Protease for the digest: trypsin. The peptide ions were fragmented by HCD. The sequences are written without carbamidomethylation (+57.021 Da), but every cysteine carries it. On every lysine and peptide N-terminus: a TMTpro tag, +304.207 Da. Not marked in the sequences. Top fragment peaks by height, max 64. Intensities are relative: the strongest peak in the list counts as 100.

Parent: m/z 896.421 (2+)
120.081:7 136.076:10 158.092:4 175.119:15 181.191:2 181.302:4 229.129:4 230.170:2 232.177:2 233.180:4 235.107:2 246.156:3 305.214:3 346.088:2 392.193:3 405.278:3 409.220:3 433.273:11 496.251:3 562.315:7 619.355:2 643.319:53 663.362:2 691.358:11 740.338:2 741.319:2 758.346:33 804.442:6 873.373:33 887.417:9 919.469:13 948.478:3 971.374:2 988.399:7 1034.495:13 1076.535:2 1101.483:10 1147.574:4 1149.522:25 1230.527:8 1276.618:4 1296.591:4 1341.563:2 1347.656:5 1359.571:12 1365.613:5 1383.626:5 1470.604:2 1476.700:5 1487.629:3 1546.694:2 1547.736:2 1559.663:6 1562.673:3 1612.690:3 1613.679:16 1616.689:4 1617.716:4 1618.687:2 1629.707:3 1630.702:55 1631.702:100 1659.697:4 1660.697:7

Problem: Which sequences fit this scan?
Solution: {"QEELDDDFSYAR": "99%"}

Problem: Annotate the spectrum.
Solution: 643.319 -> y5 | 873.373 -> y7 | 758.346 -> y6 | 1149.522 -> b7 | 175.119 -> y1 | 919.469 -> b5 | 1034.495 -> b6 | 1359.571 -> y11 | 433.273 -> b1 | 691.358 -> b3 | 1101.483 -> y9 | 136.076 -> immonium Y | 887.417 -> p-H2O(2+) | 1230.527 -> y10 | 120.081 -> immonium F | 562.315 -> b2 | 988.399 -> y8 | 804.442 -> b4 | 1365.613 -> b9-H2O | 1383.626 -> b9 | 1296.591 -> b8 | 229.129 -> y2-NH3 | 1617.716 -> b11 | 158.092 -> y1-NH3 | 496.251 -> y4 | 392.193 -> y3-NH3 | 246.156 -> y2 | 305.214 -> intact tag | 405.278 -> a1 | 409.220 -> y3 | 235.107 -> internal FS | 741.319 -> y6-NH3 | 1341.563 -> y11-H2O | 1546.694 -> b10 | 346.088 -> internal DDD | 740.338 -> y6-H2O | 971.374 -> y8-NH3 | 663.362 -> a3

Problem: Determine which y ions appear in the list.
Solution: y1, y2, y3, y4, y5, y6, y7, y8, y9, y10 and y11.

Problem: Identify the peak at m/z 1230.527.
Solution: Identity of m/z 1230.527: y10 - the last 10 residues (ELDDDFSYAR), charge 1+.